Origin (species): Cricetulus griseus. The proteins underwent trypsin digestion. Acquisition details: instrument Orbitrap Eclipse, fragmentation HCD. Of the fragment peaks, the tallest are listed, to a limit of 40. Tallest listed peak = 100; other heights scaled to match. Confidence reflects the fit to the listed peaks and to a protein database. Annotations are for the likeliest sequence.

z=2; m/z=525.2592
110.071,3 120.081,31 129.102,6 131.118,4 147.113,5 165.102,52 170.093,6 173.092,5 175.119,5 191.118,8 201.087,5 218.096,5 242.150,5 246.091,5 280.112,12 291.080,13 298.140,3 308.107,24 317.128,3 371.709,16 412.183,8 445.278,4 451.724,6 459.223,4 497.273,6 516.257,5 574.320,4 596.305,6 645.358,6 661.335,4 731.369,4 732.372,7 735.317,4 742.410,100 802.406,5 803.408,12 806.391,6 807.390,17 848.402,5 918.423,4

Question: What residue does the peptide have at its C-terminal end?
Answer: K, lysine.

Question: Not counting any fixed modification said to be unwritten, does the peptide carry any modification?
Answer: Yes, modified as follows: carbamidomethylation on C2.

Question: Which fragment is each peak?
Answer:
147.113	y1
445.278	y4
574.320	y5
645.358	y6
742.410	y7
371.709	y7 2+
451.724	y8 2+
308.107	b2
129.102	y1-H2O
280.112	a2
516.257	p-H2O 2+
173.092	AE-CO internal
201.087	AE internal
298.140	PAE internal
412.183	PAEN internal
596.305	PAENIA internal
120.081	F immonium

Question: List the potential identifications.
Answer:
- FC(+57.02)PAENIAK - 0.99

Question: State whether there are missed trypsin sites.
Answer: Zero.

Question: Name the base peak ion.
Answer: The peak at m/z 742.410 is the ion y7, which here means the last 7 residues (PAENIAK), charge 1+.

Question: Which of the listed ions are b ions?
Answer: b2.